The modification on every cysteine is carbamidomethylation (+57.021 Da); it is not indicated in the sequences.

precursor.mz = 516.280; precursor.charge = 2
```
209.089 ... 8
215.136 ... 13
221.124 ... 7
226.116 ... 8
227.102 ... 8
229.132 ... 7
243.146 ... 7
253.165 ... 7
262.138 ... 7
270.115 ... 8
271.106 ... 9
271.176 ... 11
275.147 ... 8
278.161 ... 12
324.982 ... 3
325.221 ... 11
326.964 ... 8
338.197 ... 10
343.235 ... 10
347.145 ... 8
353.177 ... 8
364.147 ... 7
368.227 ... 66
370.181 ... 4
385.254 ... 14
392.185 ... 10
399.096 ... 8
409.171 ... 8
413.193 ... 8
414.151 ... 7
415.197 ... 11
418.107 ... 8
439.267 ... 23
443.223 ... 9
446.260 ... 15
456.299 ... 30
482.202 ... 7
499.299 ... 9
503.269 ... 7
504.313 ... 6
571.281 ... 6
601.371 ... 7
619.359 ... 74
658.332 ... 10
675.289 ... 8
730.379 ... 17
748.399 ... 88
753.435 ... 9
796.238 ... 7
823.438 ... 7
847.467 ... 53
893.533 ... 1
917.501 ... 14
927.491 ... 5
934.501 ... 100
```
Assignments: 934.501 [y8]; 748.399 [y6]; 619.359 [y5]; 368.227 [y3-NH3]; 847.467 [y7]; 456.299 [y4]; 439.267 [y4-NH3]; 730.379 [y6-H2O]; 385.254 [y3]; 271.176 [y2-NH3]; 392.185 [int VEY]
Peptide call: PSVEYAPLR - 99%
Explained intensity: 58%
Cleavages seen: 6 of 8
Peptide ends: one end was not made by the enzyme
Order not shown by the fragments: P7-R9

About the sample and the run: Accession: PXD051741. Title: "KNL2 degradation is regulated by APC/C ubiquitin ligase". Organism: Arabidopsis thaliana. Conditions of this sample: extract: IgG bead affinity purification, in-gel tryptic digest. The proteins underwent trypsin digestion. Note that the instrument was maXis.